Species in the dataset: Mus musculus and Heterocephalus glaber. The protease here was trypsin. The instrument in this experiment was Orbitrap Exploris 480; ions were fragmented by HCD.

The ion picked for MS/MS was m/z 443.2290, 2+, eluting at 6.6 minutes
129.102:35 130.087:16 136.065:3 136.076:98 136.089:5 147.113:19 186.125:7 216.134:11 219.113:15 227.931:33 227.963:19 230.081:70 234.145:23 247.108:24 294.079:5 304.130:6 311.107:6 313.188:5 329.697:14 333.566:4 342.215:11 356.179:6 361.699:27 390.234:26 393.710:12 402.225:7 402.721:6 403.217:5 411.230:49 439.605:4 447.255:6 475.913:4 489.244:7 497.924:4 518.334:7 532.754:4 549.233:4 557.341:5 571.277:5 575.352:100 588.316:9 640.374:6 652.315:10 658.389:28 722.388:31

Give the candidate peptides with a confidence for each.
YM[+15.9949]GKGVSK 99%

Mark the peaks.
y1-H2O = 129.102, y1-NH3 = 130.087, immonium Y = 136.076, y1 = 147.113, internal-GK = 186.125, y2-H2O = 216.134, y2 = 234.145, b2-CH4SO = 247.108, b3-CH4SO = 304.130, b2 = 311.107, y7-CH4SO++ = 329.697, internal-GKGV = 342.215, y7++ = 361.699, y4 = 390.234, precursor-CH4SO++ = 411.230, b5-CH4SO = 489.244, y5 = 518.334, y6-H2O = 557.341, y6 = 575.352, b6-CH4SO = 588.316, b6 = 652.315, y7-CH4SO = 658.389, y7 = 722.388

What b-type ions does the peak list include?
b2 and b6.